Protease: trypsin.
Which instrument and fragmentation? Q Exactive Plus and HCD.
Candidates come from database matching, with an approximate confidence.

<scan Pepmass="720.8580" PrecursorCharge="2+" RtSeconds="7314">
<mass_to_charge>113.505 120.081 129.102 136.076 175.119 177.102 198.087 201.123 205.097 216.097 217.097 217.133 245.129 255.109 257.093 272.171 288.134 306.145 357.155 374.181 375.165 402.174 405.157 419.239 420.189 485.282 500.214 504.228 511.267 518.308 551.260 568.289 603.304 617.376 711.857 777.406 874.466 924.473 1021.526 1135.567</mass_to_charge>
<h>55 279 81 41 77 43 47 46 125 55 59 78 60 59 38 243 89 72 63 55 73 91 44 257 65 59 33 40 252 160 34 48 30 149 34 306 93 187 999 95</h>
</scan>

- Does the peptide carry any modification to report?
  Yes, specifically carbamidomethylation on C7.

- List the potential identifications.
  FGTNPFC(cam)VVFPR
Confidence: 99%

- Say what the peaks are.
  {"immonium F": 120.081, "y1": 175.119, "a2": 177.102, "int(TN-18)": 198.087, "b2": 205.097, "int(TN)": 216.097, "int(PF-28)": 217.133, "int(PF)": 245.129, "y2": 272.171, "b3-18": 288.134, "b3": 306.145, "b4-18": 402.174, "int(PFC(cam))": 405.157, "y3": 419.239, "b4": 420.189, "b5-17": 500.214, "int(PFC(cam)V)": 504.228, "y8^2": 511.267, "y4": 518.308, "y9^2": 568.289, "y5": 617.376, "prec-18^2": 711.857, "y6": 777.406, "y7": 924.473, "y8": 1021.526, "y9": 1135.567}

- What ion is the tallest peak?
  m/z 1021.526, ion y8, the last 8 residues (PFCVVFPR), charge 1+.

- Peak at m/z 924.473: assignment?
  That's y7 at m/z 924.473, in other words the last 7 residues (FCVVFPR), charge 1+.

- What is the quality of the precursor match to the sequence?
  Against the calculated m/z of 720.8583, the error is -0.4 ppm.